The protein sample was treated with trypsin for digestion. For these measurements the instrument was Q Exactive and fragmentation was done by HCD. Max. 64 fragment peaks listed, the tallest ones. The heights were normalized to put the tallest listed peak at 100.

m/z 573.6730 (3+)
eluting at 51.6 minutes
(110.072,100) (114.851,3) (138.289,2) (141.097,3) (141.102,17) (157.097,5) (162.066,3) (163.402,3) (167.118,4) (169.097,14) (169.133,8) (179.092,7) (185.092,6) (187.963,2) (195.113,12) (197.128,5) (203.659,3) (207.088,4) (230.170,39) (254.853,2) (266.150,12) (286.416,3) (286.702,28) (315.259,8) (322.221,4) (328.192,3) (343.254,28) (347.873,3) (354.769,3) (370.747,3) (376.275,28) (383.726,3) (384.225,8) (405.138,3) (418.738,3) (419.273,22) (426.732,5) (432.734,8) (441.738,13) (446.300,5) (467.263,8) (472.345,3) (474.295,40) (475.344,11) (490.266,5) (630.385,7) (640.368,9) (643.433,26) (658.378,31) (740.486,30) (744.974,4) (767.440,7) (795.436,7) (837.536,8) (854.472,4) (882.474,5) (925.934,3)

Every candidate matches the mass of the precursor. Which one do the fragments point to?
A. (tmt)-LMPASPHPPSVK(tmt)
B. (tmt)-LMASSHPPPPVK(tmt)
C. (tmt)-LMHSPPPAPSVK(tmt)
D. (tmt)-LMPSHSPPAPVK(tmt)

The answer is D, (tmt)-LMPSHSPPAPVK(tmt).

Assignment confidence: 99%
Fragment ions: 110.072 = Imm-H | 141.102 = internal PA-CO | 157.097 = internal PS-CO | 167.118 = internal PP-CO | 169.097 = internal PA | 169.133 = internal PV-CO | 185.092 = internal PS | 195.113 = internal PP | 197.128 = internal PV | 230.170 = intact tag | 266.150 = internal PPA | 286.702 = y3++ | 315.259 = a1 | 322.221 = y4++ | 343.254 = b1 | 370.747 = y5++ | 376.275 = y1 | 419.273 = y6++ | 432.734 = b6-H2O++ | 441.738 = b6++ | 446.300 = a2 | 474.295 = b2 | 475.344 = y2 | 490.266 = b7++ | 630.385 = a4 | 640.368 = b4-H2O | 643.433 = y4 | 658.378 = b4 | 740.486 = y5 | 767.440 = a5 | 795.436 = b5 | 837.536 = y6 | 854.472 = a6 | 882.474 = b6